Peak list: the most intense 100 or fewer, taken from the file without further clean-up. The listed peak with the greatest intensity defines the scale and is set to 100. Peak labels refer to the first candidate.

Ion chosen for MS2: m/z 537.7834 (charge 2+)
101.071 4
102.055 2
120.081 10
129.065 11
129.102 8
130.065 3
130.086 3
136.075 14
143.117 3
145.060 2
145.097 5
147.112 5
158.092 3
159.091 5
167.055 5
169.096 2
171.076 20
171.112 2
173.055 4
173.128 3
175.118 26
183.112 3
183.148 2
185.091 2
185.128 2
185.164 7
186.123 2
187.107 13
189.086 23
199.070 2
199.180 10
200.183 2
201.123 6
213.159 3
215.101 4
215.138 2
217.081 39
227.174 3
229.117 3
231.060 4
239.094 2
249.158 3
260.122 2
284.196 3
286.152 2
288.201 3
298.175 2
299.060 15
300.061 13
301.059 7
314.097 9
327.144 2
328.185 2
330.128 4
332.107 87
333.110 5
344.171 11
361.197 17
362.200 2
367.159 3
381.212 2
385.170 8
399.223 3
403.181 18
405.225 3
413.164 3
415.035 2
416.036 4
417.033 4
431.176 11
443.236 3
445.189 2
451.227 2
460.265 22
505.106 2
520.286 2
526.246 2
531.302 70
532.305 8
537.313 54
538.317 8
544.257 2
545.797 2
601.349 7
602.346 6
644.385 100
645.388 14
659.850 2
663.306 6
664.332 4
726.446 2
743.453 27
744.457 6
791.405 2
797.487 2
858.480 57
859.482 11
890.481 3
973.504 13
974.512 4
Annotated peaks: 143.117 internal AV-CO | 158.092 y1-NH3+ | 159.091 immonium W | 171.112 internal AV | 175.118 y1+ | 185.128 internal LA | 185.164 internal VL-CO | 187.107 internal DV-CO | 189.086 a2+ | 199.070 b2-H2O+ | 213.159 internal VL | 215.101 internal DV | 217.081 b2+ | 231.060 internal DD | 284.196 internal VLA | 286.152 internal VW | 314.097 b3-H2O+ | 328.185 internal DVL | 330.128 internal DDV | 332.107 b3+ | 333.110 b3+ 13C | 344.171 y2-NH3+ | 361.197 y2+ | 362.200 y2+ 13C | 399.223 internal DVLA | 403.181 a4+ | 413.164 b4-H2O+ | 431.176 b4+ | 443.236 y3-NH3+ | 460.265 y3+ | 526.246 b5-H2O+ | 531.302 y4+ | 532.305 y4+ 13C | 544.257 b5+ | 644.385 y5+ | 645.388 y5+ 13C | 743.453 y6+ | 744.457 y6+ 13C | 858.480 y7+ | 859.482 y7+ 13C | 973.504 y8+ | 974.512 y8+ 13C
Possible identities:
1) TDDVLAVWR 0.99
Mods: none | Formula: C48H75N13O15 | Cleavages seen: 8 of 8 | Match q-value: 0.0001 | Protein: Glycoprotease 2 (GCP2, A0A176WL81) | Species: Marchantia polymorpha | Observed mass: 1073.552 Da | Order not shown by the fragments: none

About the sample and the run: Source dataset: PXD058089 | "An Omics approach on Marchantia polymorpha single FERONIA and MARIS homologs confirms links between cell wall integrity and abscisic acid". Material from Marchantia polymorpha was analysed. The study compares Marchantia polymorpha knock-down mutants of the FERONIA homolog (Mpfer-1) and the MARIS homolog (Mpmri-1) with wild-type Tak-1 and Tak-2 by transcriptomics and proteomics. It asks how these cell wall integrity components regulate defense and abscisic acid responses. The sample: run type: fraction series; material: thallus with rhizoids; pooled conditions: Tak-1, Tak-2, Mpfer-1, Mpmri-1; extract: strong cation exchange fractionation; fraction: SCX fraction 7. Peptides were produced with trypsin as the protease. Spectra from Q Exactive Plus, fragmentation method HCD.